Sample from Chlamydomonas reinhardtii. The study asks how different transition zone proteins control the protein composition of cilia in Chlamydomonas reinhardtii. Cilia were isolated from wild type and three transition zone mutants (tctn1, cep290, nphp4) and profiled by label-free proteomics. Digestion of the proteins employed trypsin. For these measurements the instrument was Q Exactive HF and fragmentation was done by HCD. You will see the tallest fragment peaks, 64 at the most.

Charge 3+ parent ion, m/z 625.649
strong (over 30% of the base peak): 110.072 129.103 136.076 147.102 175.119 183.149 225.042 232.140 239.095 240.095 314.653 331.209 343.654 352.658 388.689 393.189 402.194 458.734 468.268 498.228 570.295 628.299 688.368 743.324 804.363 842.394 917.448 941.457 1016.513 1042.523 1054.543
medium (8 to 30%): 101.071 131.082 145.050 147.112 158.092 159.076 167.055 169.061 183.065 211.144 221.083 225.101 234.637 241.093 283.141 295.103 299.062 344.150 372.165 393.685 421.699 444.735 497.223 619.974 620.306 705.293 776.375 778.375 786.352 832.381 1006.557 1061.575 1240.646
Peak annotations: a1+ (101.071); H immonium (110.072); a2+ (158.092); b2-NH3+ (169.061); y1+ (175.119); b3-H2O+ (225.101); y2+ (232.140); y4++ (234.637); y5++ (314.653); y3+ (331.209); b8-H2O++ (352.658); y6++ (372.165); internal-GPTH (393.189); b9-H2O++ (402.194); y7++ (421.699); b10-H2O++ (458.734); y4+ (468.268); b6+ (498.228); parent-NH3+++ (619.974); parent-NH3+++ M+1 (620.306); y5+ (628.299); b8-NH3+ (705.293); y6+ (743.324); b9-NH3+ (804.363); y7+ (842.394); b10-NH3+ (917.448); y8+ (941.457); b11-NH3+ (1016.513); y9+ (1054.543); y11+ (1240.646)
Leading candidate: QGGGPTHSVLVVDC[Carbamidomethyl]HVGR [99%]
Mods: carbamidomethylation on C14
Chemical formula: C78H127N27O25S
Monoisotopic mass: 1873.9217 Da
Bond coverage: 11 of 17
Precursor neutral mass: 1873.925 Da
Order taken from the database: Q1-T6, S8-V9